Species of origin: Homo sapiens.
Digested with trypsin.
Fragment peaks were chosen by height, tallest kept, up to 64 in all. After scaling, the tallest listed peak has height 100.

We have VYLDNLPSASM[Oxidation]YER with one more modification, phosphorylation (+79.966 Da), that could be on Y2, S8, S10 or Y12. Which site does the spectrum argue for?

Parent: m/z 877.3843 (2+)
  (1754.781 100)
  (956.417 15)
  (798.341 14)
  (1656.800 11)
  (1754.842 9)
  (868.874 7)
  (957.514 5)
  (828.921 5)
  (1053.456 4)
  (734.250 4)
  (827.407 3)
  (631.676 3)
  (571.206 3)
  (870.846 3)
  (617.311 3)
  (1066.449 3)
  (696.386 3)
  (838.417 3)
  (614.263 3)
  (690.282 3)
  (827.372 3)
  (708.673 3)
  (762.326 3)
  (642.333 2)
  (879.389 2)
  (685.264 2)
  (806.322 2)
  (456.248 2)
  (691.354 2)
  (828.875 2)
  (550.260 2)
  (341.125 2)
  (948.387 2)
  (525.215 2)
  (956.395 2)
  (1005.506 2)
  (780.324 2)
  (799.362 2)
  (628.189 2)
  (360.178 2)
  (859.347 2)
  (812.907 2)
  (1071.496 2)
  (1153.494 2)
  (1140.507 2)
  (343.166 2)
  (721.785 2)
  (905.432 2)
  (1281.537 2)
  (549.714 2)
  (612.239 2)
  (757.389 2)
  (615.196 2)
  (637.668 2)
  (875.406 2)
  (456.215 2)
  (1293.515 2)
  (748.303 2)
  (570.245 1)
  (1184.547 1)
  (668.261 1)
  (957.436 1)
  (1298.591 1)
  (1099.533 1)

Localization to Y2 is in line with b4 at 571.206, b6 at 798.341 and y8 at 956.417; localization to S8 is not. The observation of b6 at 798.341, y8 at 956.417 and b9 at 1053.456 is consistent with Y2 and inconsistent with S10. The ion evidence from b6 at 798.341, y8 at 956.417 and b9 at 1053.456 matches a modified Y2 and not a modification on Y12. VY[Phospho]LDNLPSASM[Oxidation]YER, with Y2 as the site.

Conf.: 0.99
Interpreted peaks: 550.260 is y4-CH4SO, 571.206 is b4, 614.263 is y4, 685.264 is b5, 780.324 is b6-H2O, 798.341 is b6, 859.347 is y7, 868.874 is p-NH3²⁺, 956.417 is y8, 1005.506 is y9-CH4SO, 1053.456 is b9, 1140.507 is b10, 1281.537 is y11-NH3, 1298.591 is y11